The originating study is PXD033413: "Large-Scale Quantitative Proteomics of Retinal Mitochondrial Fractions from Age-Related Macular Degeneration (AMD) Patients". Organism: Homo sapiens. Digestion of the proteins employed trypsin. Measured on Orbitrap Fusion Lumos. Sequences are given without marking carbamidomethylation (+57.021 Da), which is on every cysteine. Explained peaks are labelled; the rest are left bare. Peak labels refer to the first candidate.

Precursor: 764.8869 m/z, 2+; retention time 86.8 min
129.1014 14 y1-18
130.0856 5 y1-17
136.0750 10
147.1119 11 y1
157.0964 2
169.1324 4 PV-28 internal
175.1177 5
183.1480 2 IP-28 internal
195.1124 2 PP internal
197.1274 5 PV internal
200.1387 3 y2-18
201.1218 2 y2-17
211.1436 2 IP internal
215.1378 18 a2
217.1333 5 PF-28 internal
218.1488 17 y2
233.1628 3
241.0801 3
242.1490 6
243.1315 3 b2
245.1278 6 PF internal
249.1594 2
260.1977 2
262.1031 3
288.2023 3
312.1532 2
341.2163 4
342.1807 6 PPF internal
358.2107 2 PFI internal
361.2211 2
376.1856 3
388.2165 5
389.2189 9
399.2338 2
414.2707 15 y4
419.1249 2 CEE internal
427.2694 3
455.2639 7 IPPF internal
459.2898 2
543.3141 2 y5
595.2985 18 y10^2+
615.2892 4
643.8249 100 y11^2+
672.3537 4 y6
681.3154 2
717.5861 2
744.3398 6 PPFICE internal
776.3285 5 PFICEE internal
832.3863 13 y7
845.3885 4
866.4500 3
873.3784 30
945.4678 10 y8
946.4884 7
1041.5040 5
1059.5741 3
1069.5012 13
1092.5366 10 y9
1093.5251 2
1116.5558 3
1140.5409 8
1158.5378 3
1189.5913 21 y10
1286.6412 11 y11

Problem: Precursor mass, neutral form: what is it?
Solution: Neutral mass = 2 × (m/z − 1.00728) = 1527.759 Da.

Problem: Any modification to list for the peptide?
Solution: No, there is none to report.

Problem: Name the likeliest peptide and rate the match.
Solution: EIPPFICEEPVAK (0.99)

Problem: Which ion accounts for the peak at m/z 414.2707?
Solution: The annotation at m/z 414.2707 is y4, which stands for the last 4 residues (PVAK), charge 1+.

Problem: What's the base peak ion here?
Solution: The ion y11^2+ gives the peak at m/z 643.8249; it corresponds to the last 11 residues (PPFICEEPVAK), charge 2+.

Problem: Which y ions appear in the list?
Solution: y1, y2, y4, y5, y6, y7, y8, y9, y10 and y11.

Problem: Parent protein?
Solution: Isoform 3 of Microtubule-associated protein 4 (MAP4, P27816-3), residues 381 to 393.